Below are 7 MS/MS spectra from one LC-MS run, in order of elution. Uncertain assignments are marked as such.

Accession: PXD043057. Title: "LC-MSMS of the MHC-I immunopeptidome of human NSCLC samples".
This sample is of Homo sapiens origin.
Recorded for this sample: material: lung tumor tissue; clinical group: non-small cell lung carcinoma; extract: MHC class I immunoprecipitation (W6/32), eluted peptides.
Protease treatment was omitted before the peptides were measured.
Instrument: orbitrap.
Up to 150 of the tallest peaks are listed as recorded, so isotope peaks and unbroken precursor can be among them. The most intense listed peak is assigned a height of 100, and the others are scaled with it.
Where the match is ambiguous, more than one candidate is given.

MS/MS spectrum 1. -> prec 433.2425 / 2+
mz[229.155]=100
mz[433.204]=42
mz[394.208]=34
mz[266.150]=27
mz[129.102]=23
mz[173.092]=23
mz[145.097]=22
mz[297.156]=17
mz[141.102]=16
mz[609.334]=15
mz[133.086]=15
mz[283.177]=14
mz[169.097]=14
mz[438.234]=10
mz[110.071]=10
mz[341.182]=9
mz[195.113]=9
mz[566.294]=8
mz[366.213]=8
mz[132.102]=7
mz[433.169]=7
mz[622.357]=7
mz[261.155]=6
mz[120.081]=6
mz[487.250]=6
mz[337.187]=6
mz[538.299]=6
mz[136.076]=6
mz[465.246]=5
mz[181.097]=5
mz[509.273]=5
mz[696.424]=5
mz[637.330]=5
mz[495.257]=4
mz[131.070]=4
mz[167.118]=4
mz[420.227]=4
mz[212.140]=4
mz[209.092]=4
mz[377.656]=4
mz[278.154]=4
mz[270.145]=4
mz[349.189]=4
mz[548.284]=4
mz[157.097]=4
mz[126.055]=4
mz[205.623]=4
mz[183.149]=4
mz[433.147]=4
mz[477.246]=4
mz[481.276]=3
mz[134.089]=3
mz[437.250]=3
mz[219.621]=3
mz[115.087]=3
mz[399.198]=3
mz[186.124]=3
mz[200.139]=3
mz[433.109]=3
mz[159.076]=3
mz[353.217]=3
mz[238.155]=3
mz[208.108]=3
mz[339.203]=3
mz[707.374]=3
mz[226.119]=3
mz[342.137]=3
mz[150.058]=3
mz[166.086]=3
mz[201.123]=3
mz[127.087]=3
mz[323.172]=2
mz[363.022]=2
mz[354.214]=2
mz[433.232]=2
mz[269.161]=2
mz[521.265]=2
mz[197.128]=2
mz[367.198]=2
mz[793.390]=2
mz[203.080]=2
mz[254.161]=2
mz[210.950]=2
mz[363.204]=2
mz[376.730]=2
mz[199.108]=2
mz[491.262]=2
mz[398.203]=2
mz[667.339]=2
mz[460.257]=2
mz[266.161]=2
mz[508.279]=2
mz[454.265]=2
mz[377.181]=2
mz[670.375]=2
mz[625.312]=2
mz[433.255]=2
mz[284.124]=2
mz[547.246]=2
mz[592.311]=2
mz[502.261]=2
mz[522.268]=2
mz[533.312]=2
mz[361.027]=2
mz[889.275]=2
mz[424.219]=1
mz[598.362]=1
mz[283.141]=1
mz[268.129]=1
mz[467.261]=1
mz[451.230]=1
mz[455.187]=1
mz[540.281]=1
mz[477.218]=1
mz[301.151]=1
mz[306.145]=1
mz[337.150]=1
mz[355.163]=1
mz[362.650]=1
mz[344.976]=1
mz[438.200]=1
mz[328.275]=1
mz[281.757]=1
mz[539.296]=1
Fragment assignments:
m/z 132.102: y(1) +L
m/z 229.155: y(2) +P
m/z 199.108: b(2) +PT
m/z 270.145: b(3) +A
m/z 367.198: b(4) +P
m/z 438.234: b(5) +A
m/z 509.273: b(6) +A
m/z 566.294: b(7) +G
m/z 637.330: b(8) +A
m/z 339.203: y(4)-H2O
m/z 181.097: b(2)-H2O
m/z 349.189: b(4)-H2O
m/z 420.227: b(5)-H2O
m/z 491.262: b(6)-H2O
m/z 548.284: b(7)-H2O
m/z 481.276: a(6)
m/z 538.299: a(7)
m/z 609.334: a(8)
m/z 226.119: internal-GAP
m/z 297.156: internal-PAAG
m/z 341.182: internal-TAPA
m/z 465.246: internal-PAAGAP
Putative peptide: PTAPAAGAPL (95%)

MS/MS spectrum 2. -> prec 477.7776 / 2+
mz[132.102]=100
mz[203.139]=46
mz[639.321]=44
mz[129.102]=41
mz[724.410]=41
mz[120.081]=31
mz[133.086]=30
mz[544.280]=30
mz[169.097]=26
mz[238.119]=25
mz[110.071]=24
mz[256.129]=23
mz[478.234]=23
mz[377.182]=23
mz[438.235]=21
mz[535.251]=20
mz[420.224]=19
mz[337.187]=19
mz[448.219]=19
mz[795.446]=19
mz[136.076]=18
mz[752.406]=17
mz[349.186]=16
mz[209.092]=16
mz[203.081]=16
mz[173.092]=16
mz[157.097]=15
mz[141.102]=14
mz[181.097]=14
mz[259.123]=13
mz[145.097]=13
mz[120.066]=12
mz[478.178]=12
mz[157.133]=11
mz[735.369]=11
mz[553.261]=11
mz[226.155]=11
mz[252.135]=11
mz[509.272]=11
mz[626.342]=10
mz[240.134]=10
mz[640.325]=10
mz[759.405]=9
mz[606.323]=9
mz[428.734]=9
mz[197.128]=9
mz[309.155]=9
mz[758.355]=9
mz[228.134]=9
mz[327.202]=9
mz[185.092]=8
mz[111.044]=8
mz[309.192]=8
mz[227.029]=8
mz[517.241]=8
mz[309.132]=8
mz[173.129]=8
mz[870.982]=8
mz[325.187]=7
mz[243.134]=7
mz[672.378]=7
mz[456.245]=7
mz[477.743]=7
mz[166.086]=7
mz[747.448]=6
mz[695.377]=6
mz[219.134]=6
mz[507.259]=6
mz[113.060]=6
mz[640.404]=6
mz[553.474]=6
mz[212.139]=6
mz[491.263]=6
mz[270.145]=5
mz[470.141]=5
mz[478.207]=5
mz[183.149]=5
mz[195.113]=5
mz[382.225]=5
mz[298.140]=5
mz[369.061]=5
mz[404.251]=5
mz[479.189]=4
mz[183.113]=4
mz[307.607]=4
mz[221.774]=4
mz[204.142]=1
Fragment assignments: no assignments
Putative peptide: unknown

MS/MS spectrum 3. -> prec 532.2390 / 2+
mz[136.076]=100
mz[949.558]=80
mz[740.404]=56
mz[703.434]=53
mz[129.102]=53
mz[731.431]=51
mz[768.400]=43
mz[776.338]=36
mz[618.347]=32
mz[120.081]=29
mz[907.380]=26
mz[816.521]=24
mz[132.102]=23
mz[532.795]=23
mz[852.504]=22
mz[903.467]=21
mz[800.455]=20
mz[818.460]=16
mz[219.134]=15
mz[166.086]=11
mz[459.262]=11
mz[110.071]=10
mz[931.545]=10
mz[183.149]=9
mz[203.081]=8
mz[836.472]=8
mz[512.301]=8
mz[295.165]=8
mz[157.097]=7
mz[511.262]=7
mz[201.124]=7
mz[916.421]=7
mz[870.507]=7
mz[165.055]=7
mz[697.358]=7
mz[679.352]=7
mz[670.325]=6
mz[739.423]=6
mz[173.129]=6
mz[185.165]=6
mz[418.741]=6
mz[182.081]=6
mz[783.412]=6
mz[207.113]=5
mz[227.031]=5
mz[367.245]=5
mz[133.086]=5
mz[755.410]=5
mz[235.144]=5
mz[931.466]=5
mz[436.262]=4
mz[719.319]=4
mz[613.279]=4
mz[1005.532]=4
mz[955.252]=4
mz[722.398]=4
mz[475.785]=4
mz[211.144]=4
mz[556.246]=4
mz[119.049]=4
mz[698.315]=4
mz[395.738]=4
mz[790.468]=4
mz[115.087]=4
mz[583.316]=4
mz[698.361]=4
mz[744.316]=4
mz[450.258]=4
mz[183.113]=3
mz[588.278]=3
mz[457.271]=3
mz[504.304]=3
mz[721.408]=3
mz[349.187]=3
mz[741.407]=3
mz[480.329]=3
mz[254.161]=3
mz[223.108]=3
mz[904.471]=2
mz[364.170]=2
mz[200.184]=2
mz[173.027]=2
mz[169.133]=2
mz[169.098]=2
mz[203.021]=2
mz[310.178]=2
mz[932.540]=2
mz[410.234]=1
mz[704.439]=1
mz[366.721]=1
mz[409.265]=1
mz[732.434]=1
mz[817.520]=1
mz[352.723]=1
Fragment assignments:
m/z 182.081: y(1) +Y
m/z 588.278: y(4) +RSY
m/z 776.338: y(6) +GM
m/z 907.380: y(7) +M
m/z 157.097: b(2) +GV
m/z 129.102: a(2)
m/z 136.076: imm Y
Putative peptide: GVMGMRSYY (85%) / none of these (15%)
Likely co-fragmented peptide: IPLRHGGLSL, 2+, precursor 531.82. Ions: y(1) 132.102, b(2) 211.144, y(2) 219.134, b(4) 480.329, y(6) 583.316, b(7) 731.431, y(7) 739.423, y(8) 852.504, b(9) 931.545, y(9) 949.558

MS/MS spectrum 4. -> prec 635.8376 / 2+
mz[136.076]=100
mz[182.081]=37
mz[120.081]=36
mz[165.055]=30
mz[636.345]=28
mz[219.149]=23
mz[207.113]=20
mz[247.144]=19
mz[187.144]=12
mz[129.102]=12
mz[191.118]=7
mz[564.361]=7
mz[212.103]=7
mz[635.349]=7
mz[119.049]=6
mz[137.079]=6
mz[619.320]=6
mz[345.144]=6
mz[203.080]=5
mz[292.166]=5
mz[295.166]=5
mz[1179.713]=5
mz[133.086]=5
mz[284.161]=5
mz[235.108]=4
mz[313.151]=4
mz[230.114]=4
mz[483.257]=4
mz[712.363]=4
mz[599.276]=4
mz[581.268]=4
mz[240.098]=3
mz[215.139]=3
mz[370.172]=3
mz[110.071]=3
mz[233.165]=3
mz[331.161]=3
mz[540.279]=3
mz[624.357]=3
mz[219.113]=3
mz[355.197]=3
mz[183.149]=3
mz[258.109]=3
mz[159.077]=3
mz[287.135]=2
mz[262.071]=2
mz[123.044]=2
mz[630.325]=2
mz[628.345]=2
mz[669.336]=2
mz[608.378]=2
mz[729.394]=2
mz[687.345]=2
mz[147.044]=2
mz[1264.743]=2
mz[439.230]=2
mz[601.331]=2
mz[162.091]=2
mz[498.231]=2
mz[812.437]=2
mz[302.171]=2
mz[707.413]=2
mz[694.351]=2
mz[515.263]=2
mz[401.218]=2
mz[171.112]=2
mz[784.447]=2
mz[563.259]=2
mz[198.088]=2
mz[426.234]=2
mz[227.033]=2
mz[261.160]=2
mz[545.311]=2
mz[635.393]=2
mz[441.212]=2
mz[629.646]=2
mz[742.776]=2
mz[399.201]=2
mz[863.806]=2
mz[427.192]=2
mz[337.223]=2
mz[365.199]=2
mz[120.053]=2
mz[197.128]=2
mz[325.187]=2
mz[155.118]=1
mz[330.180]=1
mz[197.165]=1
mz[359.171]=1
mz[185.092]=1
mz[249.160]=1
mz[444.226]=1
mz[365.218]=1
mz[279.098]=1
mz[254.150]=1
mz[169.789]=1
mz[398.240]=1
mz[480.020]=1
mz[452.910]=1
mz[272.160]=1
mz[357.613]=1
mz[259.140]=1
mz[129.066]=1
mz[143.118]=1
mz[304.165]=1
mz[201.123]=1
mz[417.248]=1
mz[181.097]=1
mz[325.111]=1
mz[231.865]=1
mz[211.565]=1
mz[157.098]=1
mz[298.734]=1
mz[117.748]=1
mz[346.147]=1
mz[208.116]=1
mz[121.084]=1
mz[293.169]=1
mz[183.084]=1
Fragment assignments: no assignments
Putative peptide: unassigned

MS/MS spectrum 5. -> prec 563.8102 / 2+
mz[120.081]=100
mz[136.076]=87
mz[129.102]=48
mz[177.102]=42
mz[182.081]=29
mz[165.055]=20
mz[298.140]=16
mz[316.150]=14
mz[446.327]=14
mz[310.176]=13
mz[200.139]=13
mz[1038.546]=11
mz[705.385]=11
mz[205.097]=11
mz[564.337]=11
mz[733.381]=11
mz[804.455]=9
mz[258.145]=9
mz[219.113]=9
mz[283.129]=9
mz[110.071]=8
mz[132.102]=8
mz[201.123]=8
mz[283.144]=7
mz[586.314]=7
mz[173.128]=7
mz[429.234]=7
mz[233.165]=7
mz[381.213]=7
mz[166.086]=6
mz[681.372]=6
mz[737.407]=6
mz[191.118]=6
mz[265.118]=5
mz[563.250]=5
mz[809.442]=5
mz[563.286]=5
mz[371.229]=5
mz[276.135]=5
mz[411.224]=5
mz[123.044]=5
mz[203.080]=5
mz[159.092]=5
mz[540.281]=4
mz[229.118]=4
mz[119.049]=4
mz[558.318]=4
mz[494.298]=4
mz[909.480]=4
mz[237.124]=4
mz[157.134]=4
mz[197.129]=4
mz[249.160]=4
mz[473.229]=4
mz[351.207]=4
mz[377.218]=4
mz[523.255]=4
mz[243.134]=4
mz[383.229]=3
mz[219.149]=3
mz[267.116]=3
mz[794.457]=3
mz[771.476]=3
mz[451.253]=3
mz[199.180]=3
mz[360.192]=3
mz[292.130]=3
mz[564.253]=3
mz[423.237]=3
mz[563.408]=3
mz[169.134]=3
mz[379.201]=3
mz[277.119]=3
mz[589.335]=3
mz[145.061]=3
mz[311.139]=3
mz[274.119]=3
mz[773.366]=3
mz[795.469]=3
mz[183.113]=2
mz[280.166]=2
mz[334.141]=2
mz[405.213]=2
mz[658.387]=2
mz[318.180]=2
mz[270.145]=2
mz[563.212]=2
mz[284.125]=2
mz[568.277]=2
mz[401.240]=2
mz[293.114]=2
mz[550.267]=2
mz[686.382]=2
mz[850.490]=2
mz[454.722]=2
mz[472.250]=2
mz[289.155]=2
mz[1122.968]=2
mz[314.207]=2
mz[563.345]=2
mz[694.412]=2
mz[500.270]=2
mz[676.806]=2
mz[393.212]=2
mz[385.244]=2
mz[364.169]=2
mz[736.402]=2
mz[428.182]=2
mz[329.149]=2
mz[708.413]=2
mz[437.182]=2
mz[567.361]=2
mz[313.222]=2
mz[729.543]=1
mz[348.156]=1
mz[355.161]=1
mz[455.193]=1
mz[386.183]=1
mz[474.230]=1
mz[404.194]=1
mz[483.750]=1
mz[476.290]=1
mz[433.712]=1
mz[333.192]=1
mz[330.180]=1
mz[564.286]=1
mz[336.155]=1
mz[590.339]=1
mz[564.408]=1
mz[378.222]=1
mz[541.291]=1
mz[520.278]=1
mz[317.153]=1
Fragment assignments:
m/z 182.081: y(1) +Y
m/z 310.176: y(2) +K
m/z 381.213: y(3) +A
m/z 494.298: y(4) +I
m/z 694.412: y(6) +SI
m/z 809.442: y(7) +D
m/z 205.097: b(2) +GF
m/z 318.180: b(3) +I
m/z 476.290: y(4)-H2O
m/z 177.102: a(2)
m/z 298.140: internal-IDS-H2O
m/z 313.222: internal-IAK
m/z 314.207: internal-SII
m/z 316.150: internal-IDS
m/z 385.244: internal-SIIA
m/z 429.234: internal-IDSI
m/z 120.081: imm F
m/z 136.076: imm Y
m/z 317.153: internal-IDS isotope
Putative peptide: GFIDSIIAKY (95%)

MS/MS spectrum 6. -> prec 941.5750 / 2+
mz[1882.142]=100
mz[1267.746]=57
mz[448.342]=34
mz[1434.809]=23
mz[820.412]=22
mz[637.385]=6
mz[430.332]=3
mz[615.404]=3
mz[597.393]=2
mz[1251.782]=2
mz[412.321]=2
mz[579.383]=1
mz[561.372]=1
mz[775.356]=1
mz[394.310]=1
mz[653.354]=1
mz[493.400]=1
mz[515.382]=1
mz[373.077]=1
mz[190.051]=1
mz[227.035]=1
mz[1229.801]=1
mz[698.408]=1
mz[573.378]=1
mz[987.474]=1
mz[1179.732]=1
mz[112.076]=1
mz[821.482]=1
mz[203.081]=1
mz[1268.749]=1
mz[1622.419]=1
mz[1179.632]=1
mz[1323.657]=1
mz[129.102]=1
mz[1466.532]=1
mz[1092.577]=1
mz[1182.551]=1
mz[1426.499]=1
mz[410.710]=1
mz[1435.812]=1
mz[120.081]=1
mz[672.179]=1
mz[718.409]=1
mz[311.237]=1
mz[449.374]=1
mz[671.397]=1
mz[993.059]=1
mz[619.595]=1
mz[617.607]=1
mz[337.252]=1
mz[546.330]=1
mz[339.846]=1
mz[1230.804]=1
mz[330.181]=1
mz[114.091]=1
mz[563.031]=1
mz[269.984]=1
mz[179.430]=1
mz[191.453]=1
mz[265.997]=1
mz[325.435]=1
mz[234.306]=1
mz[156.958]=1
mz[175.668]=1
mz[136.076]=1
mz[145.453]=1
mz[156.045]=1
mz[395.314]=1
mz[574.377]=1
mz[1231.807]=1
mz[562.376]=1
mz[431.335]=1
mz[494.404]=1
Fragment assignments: no assignments
Putative peptide: unidentified

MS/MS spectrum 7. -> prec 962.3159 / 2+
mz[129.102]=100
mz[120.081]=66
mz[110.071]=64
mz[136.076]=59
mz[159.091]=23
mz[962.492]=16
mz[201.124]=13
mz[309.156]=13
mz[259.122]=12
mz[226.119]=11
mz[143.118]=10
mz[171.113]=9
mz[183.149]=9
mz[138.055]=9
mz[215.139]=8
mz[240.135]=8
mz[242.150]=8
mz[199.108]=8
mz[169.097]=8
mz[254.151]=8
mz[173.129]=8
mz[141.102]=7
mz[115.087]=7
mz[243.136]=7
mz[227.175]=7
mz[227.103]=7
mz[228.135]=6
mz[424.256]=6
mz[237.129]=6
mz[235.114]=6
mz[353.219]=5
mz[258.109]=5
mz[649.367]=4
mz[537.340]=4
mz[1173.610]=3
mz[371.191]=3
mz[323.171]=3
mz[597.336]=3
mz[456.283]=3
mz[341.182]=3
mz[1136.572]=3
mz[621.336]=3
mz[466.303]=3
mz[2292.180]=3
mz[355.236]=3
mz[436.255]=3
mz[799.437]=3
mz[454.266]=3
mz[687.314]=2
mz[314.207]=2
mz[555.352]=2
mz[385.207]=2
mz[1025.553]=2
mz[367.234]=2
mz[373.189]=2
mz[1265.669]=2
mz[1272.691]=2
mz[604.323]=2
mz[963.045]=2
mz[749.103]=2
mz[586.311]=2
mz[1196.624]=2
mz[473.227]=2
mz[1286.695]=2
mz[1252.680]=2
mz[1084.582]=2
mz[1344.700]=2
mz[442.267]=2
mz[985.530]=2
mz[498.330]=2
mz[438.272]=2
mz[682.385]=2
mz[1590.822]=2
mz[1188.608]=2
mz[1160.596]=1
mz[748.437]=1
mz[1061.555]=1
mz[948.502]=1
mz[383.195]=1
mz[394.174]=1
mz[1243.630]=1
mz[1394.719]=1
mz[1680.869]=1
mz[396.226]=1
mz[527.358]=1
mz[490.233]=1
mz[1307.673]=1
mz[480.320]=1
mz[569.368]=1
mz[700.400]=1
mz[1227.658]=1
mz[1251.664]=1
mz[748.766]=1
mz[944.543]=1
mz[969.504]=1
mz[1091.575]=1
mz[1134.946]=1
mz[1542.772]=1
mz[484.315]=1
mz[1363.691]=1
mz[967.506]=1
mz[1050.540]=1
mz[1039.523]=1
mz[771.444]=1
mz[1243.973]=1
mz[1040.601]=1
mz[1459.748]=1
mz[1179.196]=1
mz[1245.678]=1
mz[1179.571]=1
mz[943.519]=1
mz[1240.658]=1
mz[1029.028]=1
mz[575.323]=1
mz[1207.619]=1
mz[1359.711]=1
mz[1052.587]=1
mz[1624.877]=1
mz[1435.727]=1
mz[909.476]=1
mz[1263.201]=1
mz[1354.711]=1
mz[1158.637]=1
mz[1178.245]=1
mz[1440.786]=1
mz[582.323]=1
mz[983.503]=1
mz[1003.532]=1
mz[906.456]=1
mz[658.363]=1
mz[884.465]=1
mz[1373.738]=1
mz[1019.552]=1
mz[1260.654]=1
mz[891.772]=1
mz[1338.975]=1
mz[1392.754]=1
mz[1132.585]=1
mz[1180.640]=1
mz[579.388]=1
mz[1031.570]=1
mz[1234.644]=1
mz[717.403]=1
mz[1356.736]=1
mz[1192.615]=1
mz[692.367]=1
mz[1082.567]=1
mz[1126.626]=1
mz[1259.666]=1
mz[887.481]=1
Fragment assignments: no assignments
Putative peptide: no reliable match